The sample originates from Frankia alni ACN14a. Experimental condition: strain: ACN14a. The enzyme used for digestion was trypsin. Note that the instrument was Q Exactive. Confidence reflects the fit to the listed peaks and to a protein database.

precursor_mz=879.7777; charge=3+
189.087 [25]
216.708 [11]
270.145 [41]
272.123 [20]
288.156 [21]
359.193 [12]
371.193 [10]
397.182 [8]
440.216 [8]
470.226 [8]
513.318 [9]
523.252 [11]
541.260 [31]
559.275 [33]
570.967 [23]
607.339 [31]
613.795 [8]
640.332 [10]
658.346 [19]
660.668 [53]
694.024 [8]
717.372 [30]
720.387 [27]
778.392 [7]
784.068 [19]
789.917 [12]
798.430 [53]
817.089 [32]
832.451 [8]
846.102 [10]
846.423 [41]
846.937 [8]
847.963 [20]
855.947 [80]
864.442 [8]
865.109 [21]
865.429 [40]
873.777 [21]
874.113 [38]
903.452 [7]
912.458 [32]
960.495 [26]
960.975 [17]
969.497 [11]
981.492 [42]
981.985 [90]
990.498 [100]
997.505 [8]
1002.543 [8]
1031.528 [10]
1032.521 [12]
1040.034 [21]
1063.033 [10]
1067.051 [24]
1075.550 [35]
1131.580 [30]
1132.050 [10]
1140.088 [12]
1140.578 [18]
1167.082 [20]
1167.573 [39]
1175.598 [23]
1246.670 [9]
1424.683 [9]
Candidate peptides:
1. TSVAEAVPGDDRPEWVMQRPLAGR (confidence 0.90)
PTMs: none | Calculated mass: 2636.3129 Da | Precursor error: -0.6 ppm | Bond coverage: 12 of 23 | Protein: Acetyltransferase (FRAAL3689, Q0RJI0) | Taxon: Frankia alni | Observed mass: 2636.311 Da | Order taken from the database: P8-D10, P13-E14, W15-R19, P20-R24
Annotation:
189.087 [25] "b2"
216.708 [11] "?"
270.145 [41] "b3-18"
272.123 [20] "int AEA"
288.156 [21] "b3"
359.193 [12] "b4"
371.193 [10] "int VAEA"
397.182 [8] "?"
440.216 [8] "?"
470.226 [8] "b5-18"
513.318 [9] "y5"
523.252 [11] "?"
541.260 [31] "b6-18"
559.275 [33] "b6"
570.967 [23] "?"
607.339 [31] "y10(2+)"
613.795 [8] "?"
640.332 [10] "b7-18"
658.346 [19] "b7"
660.668 [53] "?"
694.024 [8] "?"
717.372 [30] "?"
720.387 [27] "y12(2+)"
778.392 [7] "?"
784.068 [19] "y21(3+)"
789.917 [12] "y13-17(2+)"
798.430 [53] "y13(2+)"
817.089 [32] "y22(3+)"
832.451 [8] "?"
846.102 [10] "y23(3+)"
846.423 [41] "?"
846.937 [8] "y14-18(2+)"
847.963 [20] "?"
855.947 [80] "y14(2+)"
864.442 [8] "?"
865.109 [21] "?"
865.429 [40] "?"
873.777 [21] "p-18(3+)"
874.113 [38] "p-17(3+)"
903.452 [7] "?"
912.458 [32] "?"
960.495 [26] "?"
960.975 [17] "?"
969.497 [11] "?"
981.492 [42] "y17-18(2+)"
981.985 [90] "y17-17(2+)"
990.498 [100] "y17(2+)"
997.505 [8] "?"
1002.543 [8] "?"
1031.528 [10] "y18-17(2+)"
1032.521 [12] "?"
1040.034 [21] "y18(2+)"
1063.033 [10] "?"
1067.051 [24] "y19-17(2+)"
1075.550 [35] "y19(2+)"
1131.580 [30] "y20-17(2+)"
1132.050 [10] "?"
1140.088 [12] "y20(2+)"
1140.578 [18] "?"
1167.082 [20] "y21-17(2+)"
1167.573 [39] "?"
1175.598 [23] "y21(2+)"
1246.670 [9] "?"
1424.683 [9] "b14"